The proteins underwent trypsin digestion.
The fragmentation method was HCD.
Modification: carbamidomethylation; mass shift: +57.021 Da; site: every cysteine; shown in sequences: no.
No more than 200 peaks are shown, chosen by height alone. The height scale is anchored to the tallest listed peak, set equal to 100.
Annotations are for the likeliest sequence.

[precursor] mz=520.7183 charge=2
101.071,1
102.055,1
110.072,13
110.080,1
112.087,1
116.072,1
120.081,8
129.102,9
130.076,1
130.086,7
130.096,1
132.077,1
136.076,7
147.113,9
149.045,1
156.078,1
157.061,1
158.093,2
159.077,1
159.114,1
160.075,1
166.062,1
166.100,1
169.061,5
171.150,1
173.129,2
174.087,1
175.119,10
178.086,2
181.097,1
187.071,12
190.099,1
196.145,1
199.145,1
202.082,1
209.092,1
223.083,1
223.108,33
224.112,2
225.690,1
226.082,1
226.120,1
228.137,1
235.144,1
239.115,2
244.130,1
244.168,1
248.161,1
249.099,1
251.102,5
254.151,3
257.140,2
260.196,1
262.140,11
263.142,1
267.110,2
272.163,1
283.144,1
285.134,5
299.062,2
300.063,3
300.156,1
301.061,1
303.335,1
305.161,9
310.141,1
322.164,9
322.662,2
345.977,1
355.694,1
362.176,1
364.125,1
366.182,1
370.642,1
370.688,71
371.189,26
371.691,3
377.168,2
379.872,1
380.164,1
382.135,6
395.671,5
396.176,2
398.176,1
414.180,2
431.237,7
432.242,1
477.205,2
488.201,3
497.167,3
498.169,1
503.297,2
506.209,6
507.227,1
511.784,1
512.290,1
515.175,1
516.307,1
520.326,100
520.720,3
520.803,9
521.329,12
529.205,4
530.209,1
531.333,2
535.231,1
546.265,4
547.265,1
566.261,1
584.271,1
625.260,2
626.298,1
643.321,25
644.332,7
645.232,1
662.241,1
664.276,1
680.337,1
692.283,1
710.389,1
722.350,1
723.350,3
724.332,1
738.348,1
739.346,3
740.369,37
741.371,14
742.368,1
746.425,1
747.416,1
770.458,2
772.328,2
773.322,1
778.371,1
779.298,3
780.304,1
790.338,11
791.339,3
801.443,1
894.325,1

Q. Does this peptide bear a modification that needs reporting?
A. No modifications to list.

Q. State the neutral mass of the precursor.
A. 1039.422 Da [(m/z − 1.00728) × 2].

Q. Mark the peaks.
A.
102.06 → immonium E
110.07 → immonium H
120.08 → immonium F
129.10 → y1-H2O
130.09 → y1-NH3
136.08 → immonium Y
147.11 → y1
223.11 → a2
224.11 → a2 M+1
244.13 → y2-H2O
251.10 → b2
262.14 → y2
263.14 → y2 M+1
364.13 → int(HED-H2O)
377.17 → y3
380.16 → b3-H2O
382.14 → int(HED)
395.67 → y6^2
396.18 → y6^2 M+1
398.18 → b3
414.18 → int(FHE)
477.21 → y7^2
488.20 → y4-H2O
506.21 → y4
520.72 → p^2
529.21 → int(FHED)
530.21 → int(FHED) M+1
535.23 → b4
625.26 → y5-H2O
664.28 → b5
772.33 → y6-H2O
779.30 → b6
780.30 → b6 M+1
790.34 → y6
791.34 → y6 M+1
894.33 → b7

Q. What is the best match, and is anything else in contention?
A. SYFHEDDK (confident, 99%)
Probable co-eluting peptide: EGIPPDQQR, charge 2, m/z 520.26; its peaks: y1 175.12, b2 187.07, b3 300.16, y3 431.24, y4 546.27, y5 643.32, y6 740.37